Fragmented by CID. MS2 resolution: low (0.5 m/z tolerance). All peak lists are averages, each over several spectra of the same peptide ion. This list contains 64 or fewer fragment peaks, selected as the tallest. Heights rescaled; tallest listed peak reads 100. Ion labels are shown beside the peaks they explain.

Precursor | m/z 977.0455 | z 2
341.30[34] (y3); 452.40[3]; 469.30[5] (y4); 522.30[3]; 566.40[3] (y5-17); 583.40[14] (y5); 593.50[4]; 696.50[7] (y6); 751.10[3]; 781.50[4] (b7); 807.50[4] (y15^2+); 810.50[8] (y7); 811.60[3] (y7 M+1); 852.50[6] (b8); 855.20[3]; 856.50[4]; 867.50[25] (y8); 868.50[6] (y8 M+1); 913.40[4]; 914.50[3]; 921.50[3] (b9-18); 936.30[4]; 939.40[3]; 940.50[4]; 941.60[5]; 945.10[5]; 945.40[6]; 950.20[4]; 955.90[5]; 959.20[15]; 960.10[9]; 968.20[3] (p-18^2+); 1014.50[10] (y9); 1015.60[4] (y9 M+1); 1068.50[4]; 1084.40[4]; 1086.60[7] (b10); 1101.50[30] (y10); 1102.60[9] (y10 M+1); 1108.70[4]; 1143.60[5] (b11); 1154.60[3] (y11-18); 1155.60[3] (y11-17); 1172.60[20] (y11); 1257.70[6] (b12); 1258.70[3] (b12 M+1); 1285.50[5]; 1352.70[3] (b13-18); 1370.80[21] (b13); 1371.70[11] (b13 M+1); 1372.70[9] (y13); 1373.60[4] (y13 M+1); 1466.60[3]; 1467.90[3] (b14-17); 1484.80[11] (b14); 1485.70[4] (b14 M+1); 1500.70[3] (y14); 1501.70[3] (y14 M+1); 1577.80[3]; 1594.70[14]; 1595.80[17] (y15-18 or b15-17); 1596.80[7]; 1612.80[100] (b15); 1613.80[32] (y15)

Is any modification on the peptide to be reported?
Yes, list oxidation on M10.

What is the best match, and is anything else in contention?
ILLLQSLASM[Oxidation]GNINQPPK
Reliability: 99%

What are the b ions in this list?
b7, b8, b10, b11, b12, b13, b14 and b15.

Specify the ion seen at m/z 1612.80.
The signal at m/z 1612.80 corresponds to b15, namely the first 15 residues (ILLLQSLASMGNINQ), charge 1+.

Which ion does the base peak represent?
That peak, m/z 1612.80, is b15: the first 15 residues (ILLLQSLASMGNINQ), charge 1+.

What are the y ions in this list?
y3, y4, y5, y6, y7, y8, y9, y10, y11, y13, y14 and y15.